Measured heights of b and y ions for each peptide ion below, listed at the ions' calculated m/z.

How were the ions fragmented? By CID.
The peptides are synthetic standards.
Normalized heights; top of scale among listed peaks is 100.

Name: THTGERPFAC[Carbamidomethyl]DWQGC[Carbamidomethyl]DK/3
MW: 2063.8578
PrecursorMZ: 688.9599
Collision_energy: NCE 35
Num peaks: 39
211.589 1 y3^2
239.114 20 b2
240.100 2 y4^2
262.140 1 y2
263.616 1 b5^2
304.129 1 y5^2
340.162 3 b3
341.667 1 b6^2
390.193 1 b7^2
397.169 1 y6^2
397.183 1 b4
422.170 1 y3
454.682 1 y7^2
463.728 1 b8^2
479.192 4 y4
499.246 1 b9^2
526.226 1 b5
534.697 1 y8^2
579.261 1 b10^2
607.250 3 y5
636.775 4 b11^2
729.815 1 b12^2
770.327 3 y12^2
793.330 16 y6
822.355 1 b14^2
834.848 1 y13^2
863.359 55 y14^2
902.370 2 b15^2
908.357 2 y7
913.883 100 y15^2
926.448 1 b8
959.883 6 b16^2
997.485 1 b9
1068.387 1 y8
1139.424 1 y9
1272.543 1 b11
1286.493 1 y10
1383.546 1 y11
1458.622 1 b12

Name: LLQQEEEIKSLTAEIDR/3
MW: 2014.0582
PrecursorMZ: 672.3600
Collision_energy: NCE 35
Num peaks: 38
227.175 8 b2
290.146 2 y2
302.158 1 y5^2
355.234 6 b3
403.230 5 y3
409.224 1 y7^2
483.293 4 b4
516.788 10 y9^2
532.273 16 y4
556.303 3 b9^2
573.330 12 y10^2
599.819 12 b10^2
603.310 24 y5
612.335 5 b5
637.851 8 y11^2
656.361 13 b11^2
702.372 10 y12^2
704.357 60 y6
706.885 5 b12^2
741.378 4 b6
742.404 5 b13^2
766.894 16 y13^2
806.925 5 b14^2
817.441 5 y7
830.923 41 y14^2
863.467 3 b15^2
870.420 6 b7
894.952 100 y15^2
904.473 11 y8
920.981 4 b16^2
983.504 12 b8
1032.568 1 y9
1111.599 2 b9
1198.631 3 b10
1274.695 1 y11
1311.715 1 b11
1403.738 1 y12
1412.763 1 b12

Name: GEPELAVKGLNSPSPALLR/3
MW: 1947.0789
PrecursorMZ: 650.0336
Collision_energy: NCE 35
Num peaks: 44
187.071 1 b2
201.147 1 y3^2
284.124 1 b3
285.192 5 y5^2
288.203 2 y2
328.708 1 y6^2
377.235 24 y7^2
401.287 1 y3
412.729 2 b8^2
413.167 4 b4
420.751 6 y8^2
441.240 2 b9^2
472.324 1 y4
477.772 4 y9^2
497.782 8 b10^2
526.251 17 b5
534.314 1 y10^2
554.803 11 b11^2
562.825 12 y11^2
569.377 17 y5
597.288 13 b6
598.320 33 b12^2
626.872 24 y12^2
656.409 6 y6
676.406 31 y13^2
690.362 9 b14^2
696.356 14 b7
711.925 49 y14^2
738.888 2 b15^2
753.462 50 y7
768.467 26 y15^2
824.451 7 b8
830.949 2 b17^2
832.988 7 y16^2
840.494 11 y8
881.473 100 b9
881.515 100 y17^2
887.491 5 b18^2
954.537 9 y9
994.557 8 b10
1067.621 1 y10
1108.600 5 b11
1124.642 5 y11
1195.632 8 b12

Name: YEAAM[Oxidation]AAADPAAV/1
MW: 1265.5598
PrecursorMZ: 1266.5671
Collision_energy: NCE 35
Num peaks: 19
357.213 1 y4
364.150 1 b3
435.187 1 b4
472.240 4 y5
543.277 4 y6
582.223 4 b5
614.314 3 y7
653.260 6 b6
685.352 3 y8
724.297 16 b7
795.334 21 b8
832.387 3 y9
903.424 2 y10
910.361 100 b9
974.461 2 y11
1007.414 5 b10
1078.451 34 b11
1103.504 1 y12
1149.488 70 b12

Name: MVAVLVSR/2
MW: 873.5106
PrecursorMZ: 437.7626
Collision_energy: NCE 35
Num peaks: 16
175.119 6 y1
231.116 34 b2
262.151 8 y2
287.190 1 y5^2
302.153 15 b3
322.708 2 y6^2
361.219 20 y3
372.242 1 y7^2
401.222 19 b4
474.303 37 y4
514.306 12 b5
573.372 18 y5
613.374 5 b6
644.409 100 y6
700.406 2 b7
743.477 7 y7

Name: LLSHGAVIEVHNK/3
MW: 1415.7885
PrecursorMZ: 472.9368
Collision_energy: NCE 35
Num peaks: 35
147.113 1 y1
226.137 1 b4^2
227.175 6 b2
249.145 3 y4^2
261.156 5 y2
290.166 1 b6^2
313.666 3 y5^2
314.207 3 b3
339.700 2 b7^2
370.208 11 y6^2
396.242 2 b8^2
398.215 8 y3
419.743 2 y7^2
451.266 2 b4
455.261 5 y8^2
460.764 11 b9^2
483.772 3 y9^2
497.283 13 y4
508.288 1 b5
510.298 1 b10^2
552.301 15 y10^2
578.827 8 b11^2
579.325 5 b6
595.817 100 y11^2
626.326 22 y5
635.849 3 b12^2
652.359 17 y12^2
678.393 18 b7
739.410 7 y6
791.477 3 b8
838.478 1 y7
909.515 1 y8
920.520 4 b9
966.537 3 y9
1019.588 1 b10

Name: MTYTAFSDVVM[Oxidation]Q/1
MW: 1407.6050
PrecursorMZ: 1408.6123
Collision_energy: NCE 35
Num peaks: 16
393.180 3 y3
492.249 11 y4
497.206 3 b4
568.244 5 b5
607.276 11 y5
694.308 47 y6
715.312 14 b6
802.344 5 b7
841.376 48 y7
912.413 24 y8
917.371 43 b8
1013.461 16 y9
1016.439 98 b9
1115.508 100 b10
1176.524 32 y10
1262.543 95 b11

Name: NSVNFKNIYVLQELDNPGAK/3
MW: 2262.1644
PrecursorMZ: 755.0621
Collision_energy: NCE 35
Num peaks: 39
218.150 1 y2
275.171 3 y3
301.151 6 b3
372.224 61 y4
415.194 3 b4
459.246 3 b8^2
486.243 58 y9^2
486.267 58 y5
540.777 8 b9^2
542.785 35 y10^2
562.262 16 b5
590.311 44 b10^2
592.320 9 y11^2
601.294 88 y6
646.854 64 b11^2
690.357 11 b6
710.883 60 b12^2
714.378 85 y7
730.393 8 y13^2
775.404 71 b13^2
787.415 6 y14^2
804.400 32 b7
831.946 44 b14^2
843.421 53 y8
851.462 6 y15^2
889.460 57 b15^2
917.484 15 b8
946.481 100 b16^2
971.479 71 y9
982.018 24 y17^2
1023.518 6 b18^2
1059.037 26 b19^2
1080.547 15 b9
1084.563 17 y10
1179.616 34 b10
1183.632 5 y11
1292.700 11 b11
1346.695 3 y12
1420.758 1 b12

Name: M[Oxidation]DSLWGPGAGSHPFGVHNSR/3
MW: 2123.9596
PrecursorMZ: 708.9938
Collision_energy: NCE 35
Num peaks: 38
257.130 1 y4^2
262.151 1 y2
263.070 5 b2
335.175 1 y6^2
350.102 4 b3
376.194 1 y3
457.236 2 y8^2
463.186 4 b4
513.253 2 y4
525.765 1 y9^2
569.281 2 y10^2
597.792 9 y11^2
606.759 2 b12^2
612.321 2 y5
633.310 5 y12^2
649.265 12 b5
661.821 4 y13^2
669.343 4 y6
728.819 1 b14^2
738.858 100 y15^2
757.330 1 b15^2
816.411 2 y7
831.898 84 y16^2
860.361 2 b8
875.394 1 b17^2
888.440 13 y17^2
913.464 11 y8
931.956 22 y18^2
932.415 22 b18^2
975.931 2 b19^2
988.419 1 b10
1050.523 1 y9
1075.451 1 b11
1137.555 1 y10
1194.576 1 y11
1212.510 1 b12
1265.613 1 y12
1322.635 1 y13

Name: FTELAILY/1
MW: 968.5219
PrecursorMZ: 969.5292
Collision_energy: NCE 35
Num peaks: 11
295.165 1 y2
378.166 1 b3
408.249 1 y3
479.286 1 y4
491.250 3 b4
562.287 20 b5
592.370 1 y5
675.371 89 b6
721.413 1 y6
788.455 100 b7
822.461 1 y7